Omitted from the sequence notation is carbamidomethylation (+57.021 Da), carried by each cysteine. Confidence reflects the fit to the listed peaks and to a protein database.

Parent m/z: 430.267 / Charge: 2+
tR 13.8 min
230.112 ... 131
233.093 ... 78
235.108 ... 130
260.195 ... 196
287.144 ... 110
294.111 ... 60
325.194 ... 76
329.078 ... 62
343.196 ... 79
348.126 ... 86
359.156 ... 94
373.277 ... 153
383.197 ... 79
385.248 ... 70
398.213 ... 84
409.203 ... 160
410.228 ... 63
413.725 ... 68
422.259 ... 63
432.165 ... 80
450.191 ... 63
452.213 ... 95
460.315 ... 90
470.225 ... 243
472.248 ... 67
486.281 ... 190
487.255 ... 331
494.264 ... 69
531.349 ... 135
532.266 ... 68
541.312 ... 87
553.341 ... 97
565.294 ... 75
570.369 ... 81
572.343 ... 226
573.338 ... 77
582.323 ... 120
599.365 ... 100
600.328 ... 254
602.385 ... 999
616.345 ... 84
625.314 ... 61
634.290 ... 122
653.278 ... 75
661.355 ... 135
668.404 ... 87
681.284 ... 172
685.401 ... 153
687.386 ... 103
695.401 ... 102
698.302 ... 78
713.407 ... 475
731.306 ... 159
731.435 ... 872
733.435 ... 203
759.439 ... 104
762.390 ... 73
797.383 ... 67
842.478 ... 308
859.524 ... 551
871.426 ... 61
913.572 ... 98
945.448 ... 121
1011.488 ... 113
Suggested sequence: KEAASILK (firm)
Theoretical neutral mass: 858.5175 Da | Bond coverage: 7 of 7 | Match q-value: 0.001 | Source protein: Ribonuclease Y (rny, A5FNQ7) | Position in protein: 37-44 | Taxon: Flavobacterium johnsoniae | Order not shown by the fragments: none
Identified fragments:
- AAS internal, 230.11
- y2, 260.20
- AASI internal, 343.20
- EAAS internal, 359.16
- y3, 373.28
- b4-NH3, 383.20
- y4, 460.32
- b5-NH3, 470.23
- b5, 487.26
- y5, 531.35
- b6-H2O, 582.32
- b6, 600.33
- y6, 602.39
- b7-H2O, 695.40
- b7, 713.41
- y7, 731.44
- p, 859.52

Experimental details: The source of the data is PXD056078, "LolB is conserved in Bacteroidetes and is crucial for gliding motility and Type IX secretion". The biological material was derived from Flavobacterium johnsoniae. Membranes pelleted by ultracentrifugation, inner membrane solubilized with N-lauroylsarcosine; FASP trypsin digestion; nanoElute2 60 min gradient, C18 25 cm column; timsTOF Pro PASEF; PEAKS label-free quantification. The proteins underwent trypsin digestion. Tandem mass spectra were obtained on timsTOF Pro.